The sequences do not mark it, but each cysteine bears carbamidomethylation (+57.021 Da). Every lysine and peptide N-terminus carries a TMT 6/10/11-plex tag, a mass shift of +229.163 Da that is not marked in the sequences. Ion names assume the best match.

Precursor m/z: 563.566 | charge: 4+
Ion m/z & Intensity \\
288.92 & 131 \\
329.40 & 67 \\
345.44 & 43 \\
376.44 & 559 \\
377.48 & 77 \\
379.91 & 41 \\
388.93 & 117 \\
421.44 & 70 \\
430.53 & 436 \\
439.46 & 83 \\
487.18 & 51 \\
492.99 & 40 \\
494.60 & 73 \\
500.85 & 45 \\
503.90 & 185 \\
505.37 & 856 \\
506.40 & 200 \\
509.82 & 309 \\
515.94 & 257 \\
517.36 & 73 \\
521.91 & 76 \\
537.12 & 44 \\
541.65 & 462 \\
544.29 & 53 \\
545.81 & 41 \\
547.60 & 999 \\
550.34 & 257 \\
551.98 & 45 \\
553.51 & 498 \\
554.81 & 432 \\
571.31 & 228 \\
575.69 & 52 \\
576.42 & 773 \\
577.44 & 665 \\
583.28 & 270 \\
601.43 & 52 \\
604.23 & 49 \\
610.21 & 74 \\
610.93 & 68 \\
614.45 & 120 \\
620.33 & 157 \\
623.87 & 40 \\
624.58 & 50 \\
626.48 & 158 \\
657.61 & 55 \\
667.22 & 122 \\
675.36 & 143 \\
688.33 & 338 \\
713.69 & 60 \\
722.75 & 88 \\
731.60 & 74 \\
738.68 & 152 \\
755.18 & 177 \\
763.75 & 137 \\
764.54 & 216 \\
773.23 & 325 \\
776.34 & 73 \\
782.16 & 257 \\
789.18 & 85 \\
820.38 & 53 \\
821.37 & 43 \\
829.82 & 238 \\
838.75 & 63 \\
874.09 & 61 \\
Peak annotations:
m/z 376.44: y1 +K
m/z 505.37: y2 +E
m/z 576.42: y3 +A
m/z 288.92: y3(2+)
m/z 623.87: y9(2+)
m/z 688.33: y10(2+) +Q
m/z 738.68: y11(2+) +T
m/z 789.18: y12(2+) +T
m/z 329.40: b1 +V
m/z 675.36: b5
m/z 388.93: b6(2+) +T
m/z 667.22: b11(2+)
m/z 731.60: b12(2+) +E
m/z 782.16: b13(2+) +T
m/z 874.09: b15(2+) +LA
m/z 773.23: b13-H2O(2+)
m/z 377.48: y1 iso1
m/z 506.40: y2 iso1
Proposed sequence: VSSTATTQDVIETLAEK
Probability: 0.99
Runners-up: n/a
Elemental formula: C91[13C]8H169N21[15N]2O35; Calculated mass: 2250.2361 Da; Bonds covered: 11 of 16; From protein: Afadin (AFDN, P55196); Taxon: Homo sapiens; Neutral mass: 2250.235 Da; Order taken from the database: S2-A5, D9-I11

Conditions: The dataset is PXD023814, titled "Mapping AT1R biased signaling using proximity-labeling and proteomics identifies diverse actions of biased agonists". Biological source: Homo sapiens. The study maps proteins near the angiotensin II type 1 receptor (AT1R) after stimulation with six ligands of different bias (full agonist, partial agonist, G protein-biased and beta-arrestin-biased agonists) at 90 s, 10 min and 60 min, using APEX peroxidase proximity labeling in receptor-overexpressing cells. Biotinylated proteins were enriched and quantified by multiplexed TMT proteomics, with four independent experiments per time point. The sample: material: cells (streptavidin-enriched proximity-labeled proteins); genotype: doxycycline-inducible AT1R-APEX overexpression; extract: biotin-streptavidin enrichment; method: TMT multiplexed labeling, Orbitrap. Protease for the digest: trypsin. Fragmented using CID. Fragments were measured at unit resolution, so match them within 0.5 m/z.